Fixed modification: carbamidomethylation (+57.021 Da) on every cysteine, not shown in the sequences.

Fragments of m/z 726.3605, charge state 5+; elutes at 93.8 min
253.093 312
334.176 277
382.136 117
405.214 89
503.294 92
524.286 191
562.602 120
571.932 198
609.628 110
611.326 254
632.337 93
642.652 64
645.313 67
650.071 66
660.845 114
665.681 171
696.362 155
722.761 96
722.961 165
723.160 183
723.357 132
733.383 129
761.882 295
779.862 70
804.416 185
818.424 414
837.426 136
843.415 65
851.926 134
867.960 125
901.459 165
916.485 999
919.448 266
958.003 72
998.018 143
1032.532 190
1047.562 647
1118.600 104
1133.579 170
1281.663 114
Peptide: DHETIETALHAAETGHLVMSTLHTLDATETINR (90%)
Calculated mass: 3626.7635 Da
Mass error: +0.7 ppm
Cleavages seen: 13 of 32
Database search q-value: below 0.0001
Taxon: Myxococcus xanthus
Precursor neutral mass: 3626.766 Da
Order taken from the database: D1-H2, T4-A12, E13-H16, M19-H23, T30-R33
Annotated peaks:
253.093 312 b2
334.176 277 ?
382.136 117 b3
405.214 89 ?
503.294 92 y4
524.286 191 ?
562.602 120 ?
571.932 198 b16+++
609.628 110 b17+++
611.326 254 ?
632.337 93 y5
642.652 64 b18+++
645.313 67 b12++
650.071 66 ?
660.845 114 ?
665.681 171 ?
696.362 155 ?
722.761 96 precursor-H2O^5
722.961 165 precursor-NH3^5
723.160 183 precursor-NH3^5 iso1
723.357 132 precursor-NH3^5 iso2
733.383 129 y6
761.882 295 ?
779.862 70 b15-H2O++
804.416 185 y7
818.424 414 ?
837.426 136 ?
843.415 65 y15-NH3++
851.926 134 y15++
867.960 125 ?
901.459 165 y16++
916.485 999 ?
919.448 266 y8
958.003 72 y17++
998.018 143 ?
1032.532 190 y9
1047.562 647 ?
1118.600 104 ?
1133.579 170 y10
1281.663 114 ?
Likely also present: AVYAPIWEAYLR (2+, m/z 726.39): b3 at 334.18, b4 at 405.21, y6 at 837.43, y8 at 1047.56, y9 at 1118.60, y10 at 1281.66

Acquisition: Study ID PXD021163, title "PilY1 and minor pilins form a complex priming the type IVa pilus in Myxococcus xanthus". The specimen is from Myxococcus xanthus DK 1622. Sample conditions: strain: DK1622 derivative. Protein digestion was performed with trypsin. The experiment used Q Exactive as its mass spectrometer.